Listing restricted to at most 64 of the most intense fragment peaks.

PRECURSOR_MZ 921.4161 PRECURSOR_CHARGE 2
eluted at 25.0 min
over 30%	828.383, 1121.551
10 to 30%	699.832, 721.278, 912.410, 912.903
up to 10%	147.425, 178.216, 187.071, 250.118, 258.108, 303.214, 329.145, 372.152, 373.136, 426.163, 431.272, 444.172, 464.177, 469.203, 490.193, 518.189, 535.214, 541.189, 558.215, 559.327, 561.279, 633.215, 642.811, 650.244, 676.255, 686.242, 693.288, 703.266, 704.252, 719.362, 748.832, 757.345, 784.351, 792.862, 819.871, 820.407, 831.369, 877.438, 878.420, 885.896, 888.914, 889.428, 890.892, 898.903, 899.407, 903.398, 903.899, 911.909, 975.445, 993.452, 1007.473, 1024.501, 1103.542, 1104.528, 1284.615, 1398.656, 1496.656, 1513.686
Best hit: ADAADNYPFGTC(+57.02)QQRK
Chance of being right: 0.99
Modifications: carbamidomethylation on C12
Formula: C77H116N24O27S
Monoisotopic mass: 1840.8162 Da
Precursor error: +0.8 ppm
Share of listed intensity explained: 86%
Cleavages seen: 14 of 15
Order taken from the database: R15-K16
Peaks accounted for: b2 = 187.071; b3 = 258.108; y2 = 303.214; b4 = 329.145; internal AADN = 372.152; internal DAAD = 373.136; b5-H2O = 426.163; y3 = 431.272; b5 = 444.172; internal ADNY = 464.177; internal DNYP = 490.193; b6-NH3 = 541.189; b6 = 558.215; y4 = 559.327; y9^2+ = 561.279; y10^2+ = 642.811; a7 = 693.288; y11^2+ = 699.832; b7-H2O = 703.266; b7-NH3 = 704.252; y5 = 719.362; b7 = 721.278; y12-NH3^2+ = 748.832; y12^2+ = 757.345; y13-NH3^2+ = 784.351; y13^2+ = 792.862; y14-NH3^2+ = 819.871; y6 = 820.407; y14^2+ = 828.383; y7 = 877.438; y15^2+ = 885.896; prec-H2O^2+ = 912.410; prec-NH3^2+ = 912.903; y8-NH3 = 1007.473; y8 = 1024.501; y9-H2O = 1103.542; y9-NH3 = 1104.528; y9 = 1121.551; y10 = 1284.615; y11 = 1398.656; y12-NH3 = 1496.656; y12 = 1513.686

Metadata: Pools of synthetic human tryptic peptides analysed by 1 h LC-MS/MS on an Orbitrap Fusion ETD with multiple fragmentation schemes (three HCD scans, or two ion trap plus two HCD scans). Experimental condition: run type: standard. Fragment ions were generated by HCD. These are synthetic peptides, not a digest.